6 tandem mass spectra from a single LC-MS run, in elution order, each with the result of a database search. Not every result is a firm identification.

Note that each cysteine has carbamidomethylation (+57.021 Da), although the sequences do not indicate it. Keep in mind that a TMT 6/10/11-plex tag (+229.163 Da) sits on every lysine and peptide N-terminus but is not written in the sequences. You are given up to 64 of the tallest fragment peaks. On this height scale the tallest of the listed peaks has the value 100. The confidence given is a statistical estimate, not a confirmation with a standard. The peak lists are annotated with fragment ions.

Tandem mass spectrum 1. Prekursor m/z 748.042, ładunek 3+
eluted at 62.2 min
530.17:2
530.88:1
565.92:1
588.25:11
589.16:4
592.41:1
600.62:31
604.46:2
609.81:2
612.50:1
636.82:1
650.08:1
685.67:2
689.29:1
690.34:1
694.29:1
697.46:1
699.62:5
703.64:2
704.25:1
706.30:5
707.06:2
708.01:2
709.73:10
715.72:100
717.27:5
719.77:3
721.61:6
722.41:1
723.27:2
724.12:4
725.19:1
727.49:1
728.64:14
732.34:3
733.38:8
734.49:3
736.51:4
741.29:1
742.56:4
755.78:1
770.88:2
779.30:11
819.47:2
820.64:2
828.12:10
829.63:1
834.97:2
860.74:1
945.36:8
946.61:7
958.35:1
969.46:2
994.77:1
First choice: no reliable match

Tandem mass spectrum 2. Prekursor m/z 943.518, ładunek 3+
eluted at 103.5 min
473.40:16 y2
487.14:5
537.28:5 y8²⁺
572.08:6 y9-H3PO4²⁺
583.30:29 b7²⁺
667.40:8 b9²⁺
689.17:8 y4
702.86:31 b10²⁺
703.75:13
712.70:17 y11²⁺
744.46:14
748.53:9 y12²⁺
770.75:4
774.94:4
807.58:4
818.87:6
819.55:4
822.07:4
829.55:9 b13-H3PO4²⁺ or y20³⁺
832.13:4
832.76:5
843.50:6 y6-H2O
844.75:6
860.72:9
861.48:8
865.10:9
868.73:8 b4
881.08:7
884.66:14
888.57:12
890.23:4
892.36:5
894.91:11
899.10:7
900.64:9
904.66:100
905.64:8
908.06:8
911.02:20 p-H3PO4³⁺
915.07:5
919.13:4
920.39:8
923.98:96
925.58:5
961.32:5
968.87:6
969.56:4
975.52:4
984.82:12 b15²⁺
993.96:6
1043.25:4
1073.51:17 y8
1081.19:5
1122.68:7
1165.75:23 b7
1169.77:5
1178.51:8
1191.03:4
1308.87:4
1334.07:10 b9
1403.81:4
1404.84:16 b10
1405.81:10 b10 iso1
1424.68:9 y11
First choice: LKPAPTVPAAPSS[Phospho]PDATSEPK, 0.90; LKPAPTVPAAPS[Phospho]SPDATSEPK, 0.10
The fragments leave the site open.
Modifications: phosphorylation on S13
Organism: Mus musculus

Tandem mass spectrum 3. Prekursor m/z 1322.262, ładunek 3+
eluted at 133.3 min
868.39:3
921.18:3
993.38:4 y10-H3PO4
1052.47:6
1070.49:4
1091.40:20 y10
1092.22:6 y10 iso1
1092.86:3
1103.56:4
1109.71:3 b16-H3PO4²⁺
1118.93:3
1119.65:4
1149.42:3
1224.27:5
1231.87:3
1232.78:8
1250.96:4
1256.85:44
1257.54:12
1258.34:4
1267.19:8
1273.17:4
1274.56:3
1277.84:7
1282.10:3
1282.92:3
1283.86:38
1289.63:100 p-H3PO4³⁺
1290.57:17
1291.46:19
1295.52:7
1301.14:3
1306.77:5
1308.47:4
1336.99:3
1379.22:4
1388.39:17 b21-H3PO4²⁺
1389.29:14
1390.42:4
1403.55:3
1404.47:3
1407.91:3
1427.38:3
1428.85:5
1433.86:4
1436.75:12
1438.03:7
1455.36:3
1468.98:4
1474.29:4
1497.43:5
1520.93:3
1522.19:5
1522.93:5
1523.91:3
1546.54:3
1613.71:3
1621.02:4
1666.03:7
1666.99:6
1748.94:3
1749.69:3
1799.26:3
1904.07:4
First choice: VSEEAESQQWDT[Phospho]SKGDQVSQN[Deamidated]GLPAEQGS[Phospho]PR picked at isotope +1, 0.55; anything else, 0.45

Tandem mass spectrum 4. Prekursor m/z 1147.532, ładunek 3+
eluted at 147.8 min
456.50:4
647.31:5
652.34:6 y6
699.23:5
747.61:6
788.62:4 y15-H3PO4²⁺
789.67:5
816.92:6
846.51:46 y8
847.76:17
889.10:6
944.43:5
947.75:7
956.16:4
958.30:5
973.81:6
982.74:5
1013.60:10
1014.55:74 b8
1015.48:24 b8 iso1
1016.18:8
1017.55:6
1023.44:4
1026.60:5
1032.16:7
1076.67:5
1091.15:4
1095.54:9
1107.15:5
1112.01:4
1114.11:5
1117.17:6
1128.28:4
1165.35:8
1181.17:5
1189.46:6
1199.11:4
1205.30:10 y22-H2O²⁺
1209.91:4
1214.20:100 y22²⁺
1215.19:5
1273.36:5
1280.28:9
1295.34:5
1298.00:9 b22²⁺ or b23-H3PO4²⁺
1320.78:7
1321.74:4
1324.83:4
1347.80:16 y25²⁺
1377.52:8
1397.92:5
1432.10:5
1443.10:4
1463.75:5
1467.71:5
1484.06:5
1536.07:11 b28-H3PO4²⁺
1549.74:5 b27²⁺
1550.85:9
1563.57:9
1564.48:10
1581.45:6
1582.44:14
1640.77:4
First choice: TVSETPAVPPVSEDEDDDDDAT[Phospho]PPPVIAPR, 0.45; TVSETPAVPPVS[Phospho]EDEDDDDDATPPPVIAPR, 0.40
The fragments leave the site open.
Organism: Mus musculus

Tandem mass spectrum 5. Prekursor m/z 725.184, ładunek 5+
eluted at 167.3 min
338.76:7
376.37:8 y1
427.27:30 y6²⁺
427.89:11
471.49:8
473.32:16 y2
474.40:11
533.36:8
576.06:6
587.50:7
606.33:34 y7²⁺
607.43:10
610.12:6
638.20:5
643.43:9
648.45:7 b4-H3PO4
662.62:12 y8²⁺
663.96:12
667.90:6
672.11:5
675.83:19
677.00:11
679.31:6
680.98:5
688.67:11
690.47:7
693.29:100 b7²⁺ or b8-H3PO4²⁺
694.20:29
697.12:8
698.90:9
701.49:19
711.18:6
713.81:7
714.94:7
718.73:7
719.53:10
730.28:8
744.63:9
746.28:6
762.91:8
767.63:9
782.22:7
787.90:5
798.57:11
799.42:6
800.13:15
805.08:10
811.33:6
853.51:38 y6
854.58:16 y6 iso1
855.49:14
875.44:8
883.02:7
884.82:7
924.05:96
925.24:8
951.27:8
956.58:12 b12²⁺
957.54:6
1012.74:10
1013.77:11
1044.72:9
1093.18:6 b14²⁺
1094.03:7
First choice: SYS[Phospho]VDKS[Phospho]PQDEGLCLLKPPSVPK picked at isotope +1, 0.40; S[Phospho]YSVDKS[Phospho]PQDEGLCLLKPPSVPK picked at isotope +1, 0.30; SY[Phospho]SVDKS[Phospho]PQDEGLCLLKPPSVPK picked at isotope +1, 0.15
The fragments leave the site open.
Organism: Mus musculus

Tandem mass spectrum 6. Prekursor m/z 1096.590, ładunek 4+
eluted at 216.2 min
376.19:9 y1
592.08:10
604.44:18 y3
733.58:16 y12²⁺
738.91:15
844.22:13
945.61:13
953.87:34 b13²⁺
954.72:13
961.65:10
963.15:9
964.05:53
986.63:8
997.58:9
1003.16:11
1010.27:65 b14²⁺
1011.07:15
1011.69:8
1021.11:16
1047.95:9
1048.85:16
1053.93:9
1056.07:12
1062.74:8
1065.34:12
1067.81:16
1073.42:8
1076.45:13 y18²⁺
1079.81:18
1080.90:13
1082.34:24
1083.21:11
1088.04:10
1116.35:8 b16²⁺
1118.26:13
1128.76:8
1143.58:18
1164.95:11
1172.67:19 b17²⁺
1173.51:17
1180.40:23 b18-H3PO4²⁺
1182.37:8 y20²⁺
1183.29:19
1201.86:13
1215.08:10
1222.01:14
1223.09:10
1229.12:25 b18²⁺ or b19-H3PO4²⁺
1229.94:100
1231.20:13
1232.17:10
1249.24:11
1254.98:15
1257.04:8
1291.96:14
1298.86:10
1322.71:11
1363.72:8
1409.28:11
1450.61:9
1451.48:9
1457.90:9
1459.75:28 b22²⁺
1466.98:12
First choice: LIEGLKS[Phospho]PDTSLLLPDLLPM[Oxidation]TDPFGSTSDAVIDK picked at isotope +1, 0.30; LIEGLKSPDTS[Phospho]LLLPDLLPM[Oxidation]TDPFGSTSDAVIDK picked at isotope +1, 0.15; LIEGLKSPDT[Phospho]SLLLPDLLPM[Oxidation]TDPFGSTSDAVIDK picked at isotope +1, 0.05; anything else, 0.50
The fragments leave the site open.

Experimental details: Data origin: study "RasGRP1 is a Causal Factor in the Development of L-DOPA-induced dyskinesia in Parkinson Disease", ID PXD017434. The biological source of the sample is Mus musculus. Recorded for this sample: material: striatum; treatment: L-DOPA; extract: phosphopeptide enrichment (Fe-NTA). Protease used: trypsin. Mass spectrometer Orbitrap Fusion, fragmentation CID. Fragment masses are of low resolution, good to about 0.5 m/z.